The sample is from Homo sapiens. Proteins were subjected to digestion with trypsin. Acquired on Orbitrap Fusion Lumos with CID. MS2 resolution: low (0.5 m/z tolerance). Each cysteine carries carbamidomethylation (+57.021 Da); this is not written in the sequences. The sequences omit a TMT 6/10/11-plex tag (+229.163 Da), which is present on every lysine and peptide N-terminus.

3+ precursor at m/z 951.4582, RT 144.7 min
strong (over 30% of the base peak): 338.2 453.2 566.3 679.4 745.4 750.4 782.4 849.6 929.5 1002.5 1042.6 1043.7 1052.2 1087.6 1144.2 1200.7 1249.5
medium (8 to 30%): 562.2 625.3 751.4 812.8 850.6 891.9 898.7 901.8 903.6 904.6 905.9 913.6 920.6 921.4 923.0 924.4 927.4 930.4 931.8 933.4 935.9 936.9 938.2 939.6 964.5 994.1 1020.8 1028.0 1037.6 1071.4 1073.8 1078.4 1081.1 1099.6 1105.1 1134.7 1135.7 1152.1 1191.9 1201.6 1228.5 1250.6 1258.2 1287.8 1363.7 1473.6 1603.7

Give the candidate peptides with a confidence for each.
NYQFFIGENM[Oxidation]NPDGMVALLDYR
P(correct): 99%
Could also be: none in contention

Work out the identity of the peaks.
y2 at 338.2, y3 at 453.2, y4 at 566.3, y11 2+ at 625.3, y5 at 679.4, b10 2+ at 745.4, y6 at 750.4, y6 M+1 at 751.4, b4 at 782.4, y14 2+ at 812.8, y7 at 849.6, y7 M+1 at 850.6, y16 2+ at 905.9, b5 at 929.5, b5 M+1 at 930.4, b14 2+ at 936.9, b15 2+ at 1002.5, y9 at 1037.6, b6 at 1042.6, b6 M+1 at 1043.7, b16 2+ at 1052.2, b17-H2O 2+ at 1078.4, b17 2+ at 1087.6, b7 at 1099.6, b18 2+ at 1144.2, b19 2+ at 1200.7, b8 at 1228.5, y11 at 1249.5, y11 M+1 at 1250.6, b20 2+ at 1258.2, y12 at 1363.7, b11 at 1603.7

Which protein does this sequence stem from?
Translationally-controlled tumor protein (TPT1, P13693), residues 131 to 152.

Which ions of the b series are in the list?
b4, b5, b6, b7, b8, b10, b11, b14, b15, b16, b17, b18, b19 and b20.